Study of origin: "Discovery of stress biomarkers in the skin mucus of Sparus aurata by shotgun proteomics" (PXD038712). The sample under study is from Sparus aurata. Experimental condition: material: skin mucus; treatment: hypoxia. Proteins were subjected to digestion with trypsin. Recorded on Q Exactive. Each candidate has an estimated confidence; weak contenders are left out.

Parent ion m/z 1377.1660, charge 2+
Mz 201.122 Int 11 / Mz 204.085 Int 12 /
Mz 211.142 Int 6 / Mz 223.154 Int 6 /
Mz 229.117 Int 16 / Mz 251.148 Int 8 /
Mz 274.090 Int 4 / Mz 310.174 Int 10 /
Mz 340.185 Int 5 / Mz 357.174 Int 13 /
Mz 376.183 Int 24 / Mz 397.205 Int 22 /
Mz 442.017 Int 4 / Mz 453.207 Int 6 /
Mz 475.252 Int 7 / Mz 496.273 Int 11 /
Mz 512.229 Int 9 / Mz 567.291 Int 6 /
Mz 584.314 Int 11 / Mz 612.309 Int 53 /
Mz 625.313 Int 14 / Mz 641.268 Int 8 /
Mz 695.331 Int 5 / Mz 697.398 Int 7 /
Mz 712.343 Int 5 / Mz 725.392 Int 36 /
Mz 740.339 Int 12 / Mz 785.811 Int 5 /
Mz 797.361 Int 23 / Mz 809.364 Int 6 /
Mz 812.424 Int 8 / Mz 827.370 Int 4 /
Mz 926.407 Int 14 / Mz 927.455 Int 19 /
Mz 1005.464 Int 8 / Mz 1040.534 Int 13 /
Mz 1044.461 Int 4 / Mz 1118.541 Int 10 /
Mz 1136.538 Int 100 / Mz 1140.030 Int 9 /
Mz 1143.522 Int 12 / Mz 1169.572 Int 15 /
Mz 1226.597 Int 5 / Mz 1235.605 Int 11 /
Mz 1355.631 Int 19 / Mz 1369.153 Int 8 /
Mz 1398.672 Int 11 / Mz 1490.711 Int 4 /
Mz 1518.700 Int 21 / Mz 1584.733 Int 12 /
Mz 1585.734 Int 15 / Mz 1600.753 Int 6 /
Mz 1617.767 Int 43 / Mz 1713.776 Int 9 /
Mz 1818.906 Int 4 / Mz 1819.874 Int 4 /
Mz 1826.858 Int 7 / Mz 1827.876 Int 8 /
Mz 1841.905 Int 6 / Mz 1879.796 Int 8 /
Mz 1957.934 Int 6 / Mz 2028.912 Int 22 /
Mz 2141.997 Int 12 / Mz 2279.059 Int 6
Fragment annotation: 310.17 is y2; 397.21 is y3; 496.27 is y4; 625.31 is y5; 740.34 is y6; 797.36 is y7; 926.41 is y8; 1136.54 is y10; 1235.61 is y11; 1398.67 is y12; 1584.73 is y14; 1713.78 is y15; 1826.86 is y16; 2028.91 is y18; 2142.00 is y19; 2279.06 is y20; 1140.03 is y20(2+); 229.12 is b2; 376.18 is b3; 475.25 is b4; 612.31 is b5; 725.39 is b6; 812.42 is b7; 927.46 is b8; 1040.53 is b9; 1169.57 is b10; 1226.60 is b11; 1355.63 is b12; 1518.70 is b13; 1617.77 is b14; 201.12 is a2; 584.31 is a5; 697.40 is a6; 1490.71 is a13; 211.14 is internal PI; 223.15 is internal HI-CO; 251.15 is internal HI; 340.19 is internal PIE; 453.21 is internal HISD; 512.23 is internal PIEGD; 641.27 is internal PIEGDE; 1585.73 is y14 M+1; 1827.88 is y16 M+1
Rank 1: DIFVHISDIEGEYVPIEGDEVSYK (99%)
Precursor error: +2.0 ppm | Backbone bonds with an ion: 20 of 23 | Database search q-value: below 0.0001 | Protein's organism: Sparus aurata | Residues whose order the peaks leave open: D1-I2, P15-I16, Y23-K24